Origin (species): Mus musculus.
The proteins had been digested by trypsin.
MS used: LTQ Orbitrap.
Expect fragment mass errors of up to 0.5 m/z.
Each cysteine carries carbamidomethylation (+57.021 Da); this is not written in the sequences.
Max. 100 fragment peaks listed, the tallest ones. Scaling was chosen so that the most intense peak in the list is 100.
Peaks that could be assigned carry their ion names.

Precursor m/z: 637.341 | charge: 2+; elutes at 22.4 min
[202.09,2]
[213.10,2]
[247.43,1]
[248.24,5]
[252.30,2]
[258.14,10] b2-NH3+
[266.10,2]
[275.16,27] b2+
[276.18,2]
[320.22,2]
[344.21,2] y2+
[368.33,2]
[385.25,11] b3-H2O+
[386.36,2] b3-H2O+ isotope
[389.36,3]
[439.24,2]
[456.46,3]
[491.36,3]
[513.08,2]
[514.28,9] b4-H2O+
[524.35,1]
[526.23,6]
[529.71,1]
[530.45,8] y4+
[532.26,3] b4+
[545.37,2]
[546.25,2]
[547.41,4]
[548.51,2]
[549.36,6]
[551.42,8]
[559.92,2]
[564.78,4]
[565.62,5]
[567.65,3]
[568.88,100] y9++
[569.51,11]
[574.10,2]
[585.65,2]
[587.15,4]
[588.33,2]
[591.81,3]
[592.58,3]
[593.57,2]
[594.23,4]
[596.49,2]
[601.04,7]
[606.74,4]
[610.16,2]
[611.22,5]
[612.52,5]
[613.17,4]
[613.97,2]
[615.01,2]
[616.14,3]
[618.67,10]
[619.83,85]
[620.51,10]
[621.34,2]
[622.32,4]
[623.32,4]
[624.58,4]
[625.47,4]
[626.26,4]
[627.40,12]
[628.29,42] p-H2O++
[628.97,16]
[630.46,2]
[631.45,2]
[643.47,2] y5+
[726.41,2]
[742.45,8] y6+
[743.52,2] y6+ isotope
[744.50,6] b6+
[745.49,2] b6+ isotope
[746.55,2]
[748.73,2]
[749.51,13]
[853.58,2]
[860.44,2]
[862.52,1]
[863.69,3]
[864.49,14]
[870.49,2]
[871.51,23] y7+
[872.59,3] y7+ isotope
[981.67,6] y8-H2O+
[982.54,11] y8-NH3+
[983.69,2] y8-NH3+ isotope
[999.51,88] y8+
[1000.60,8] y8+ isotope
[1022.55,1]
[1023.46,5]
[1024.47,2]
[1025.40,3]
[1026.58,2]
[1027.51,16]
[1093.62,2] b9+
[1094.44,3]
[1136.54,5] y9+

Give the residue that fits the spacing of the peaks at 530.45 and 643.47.
Gap: 113.02 | Match: leucine or isoleucine (L/I) | Residue mass: 113.08

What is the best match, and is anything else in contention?
HHQEVISVYR(+6)
Probability correct: 0.99

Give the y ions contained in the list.
y2, y4, y5, y6, y7, y8 and y9.

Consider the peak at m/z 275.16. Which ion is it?
The ion b2+ accounts for m/z 275.16: the first 2 residues (HH), charge 1+.

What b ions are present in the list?
b2, b4, b6 and b9.